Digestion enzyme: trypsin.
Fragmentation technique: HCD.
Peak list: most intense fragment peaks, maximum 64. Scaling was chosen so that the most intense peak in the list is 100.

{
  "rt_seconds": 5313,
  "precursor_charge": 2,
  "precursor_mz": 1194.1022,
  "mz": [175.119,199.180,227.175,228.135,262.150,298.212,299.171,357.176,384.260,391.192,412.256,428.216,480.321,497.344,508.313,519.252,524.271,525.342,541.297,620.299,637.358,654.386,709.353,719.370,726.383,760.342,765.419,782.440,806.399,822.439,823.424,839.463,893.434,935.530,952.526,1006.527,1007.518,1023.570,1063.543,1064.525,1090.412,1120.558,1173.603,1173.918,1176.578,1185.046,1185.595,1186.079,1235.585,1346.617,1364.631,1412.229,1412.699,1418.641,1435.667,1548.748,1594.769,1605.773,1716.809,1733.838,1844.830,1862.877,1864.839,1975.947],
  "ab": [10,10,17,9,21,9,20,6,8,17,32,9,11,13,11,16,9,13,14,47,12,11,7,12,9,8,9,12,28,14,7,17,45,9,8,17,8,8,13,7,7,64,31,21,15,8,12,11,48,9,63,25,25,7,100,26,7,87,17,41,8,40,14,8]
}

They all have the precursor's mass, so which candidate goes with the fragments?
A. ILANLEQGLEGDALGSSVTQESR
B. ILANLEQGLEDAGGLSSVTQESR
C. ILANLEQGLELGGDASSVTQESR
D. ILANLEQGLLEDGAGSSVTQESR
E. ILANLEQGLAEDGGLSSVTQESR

Choice E, ILANLEQGLAEDGGLSSVTQESR. Looking at matched b and y ions, we get 22 for A, 24 for B, 21 for C, 21 for D and 26 for E.

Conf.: very high
Peak identities:
175.119	y(1)+
262.150	y(2)+
391.192	y(3)+
519.252	y(4)+
620.299	y(5)+
719.370	y(6)+
806.399	y(7)+
893.434	y(8)+
1006.527	y(9)+
1063.543	y(10)+
1120.558	y(11)+
1235.585	y(12)+
1364.631	y(13)+
1435.667	y(14)+
1548.748	y(15)+
1605.773	y(16)+
1733.838	y(17)+
1862.877	y(18)+
1975.947	y(19)+
227.175	b(2)+
298.212	b(3)+
412.256	b(4)+
525.342	b(5)+
654.386	b(6)+
782.440	b(7)+
839.463	b(8)+
1346.617	y(13)-H2O+
1418.641	y(14)-NH3+
1716.809	y(17)-NH3+
508.313	b(5)-NH3+
637.358	b(6)-NH3+
765.419	b(7)-NH3+
822.439	b(8)-NH3+
935.530	b(9)-NH3+
199.180	a(2)+
384.260	a(4)+
497.344	a(5)+
1185.595	precursor-NH3++
228.135	int(NL)
299.171	int(LAN)
357.176	int(NLE)
428.216	int(ANLE)